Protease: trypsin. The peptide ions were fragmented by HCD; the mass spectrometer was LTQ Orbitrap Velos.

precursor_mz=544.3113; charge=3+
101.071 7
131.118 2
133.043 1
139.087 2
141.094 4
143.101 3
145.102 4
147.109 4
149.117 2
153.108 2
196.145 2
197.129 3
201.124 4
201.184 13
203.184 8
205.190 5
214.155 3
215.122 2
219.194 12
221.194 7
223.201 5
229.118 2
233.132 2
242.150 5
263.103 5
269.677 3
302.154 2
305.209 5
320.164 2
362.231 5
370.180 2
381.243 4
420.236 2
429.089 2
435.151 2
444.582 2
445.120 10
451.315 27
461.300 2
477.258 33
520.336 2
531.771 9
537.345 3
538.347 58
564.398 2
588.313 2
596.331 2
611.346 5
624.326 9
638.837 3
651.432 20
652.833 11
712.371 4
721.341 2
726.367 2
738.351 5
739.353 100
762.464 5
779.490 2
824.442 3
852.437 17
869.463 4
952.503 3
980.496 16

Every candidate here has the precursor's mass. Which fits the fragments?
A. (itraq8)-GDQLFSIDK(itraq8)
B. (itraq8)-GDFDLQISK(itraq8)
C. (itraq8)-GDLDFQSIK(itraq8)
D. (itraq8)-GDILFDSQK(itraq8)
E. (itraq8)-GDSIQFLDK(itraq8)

The answer is B. Count of matched b and y ions: 4 for A, 11 for B, 8 for C, 3 for D and 4 for E.

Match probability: 99%
Peak assignments: b4 at 739.353, y2 at 538.347, b2 at 477.258, y1 at 451.315, y3 at 651.432, b5 at 852.437, b6 at 980.496, b3 at 624.326, immonium Q at 101.071, b1 at 362.231, whole tag at 305.209, internal LQ at 242.150, y4-NH3 at 762.464, internal DF at 263.103, internal IS at 201.124, y4-H2O(2+) at 381.243, a5 at 824.442, y2(2+) at 269.677, internal LQ-CO at 214.155, a6 at 952.503, y4 at 779.490, a3 at 596.331, y2-H2O at 520.336, b4-H2O at 721.341, internal DL at 229.118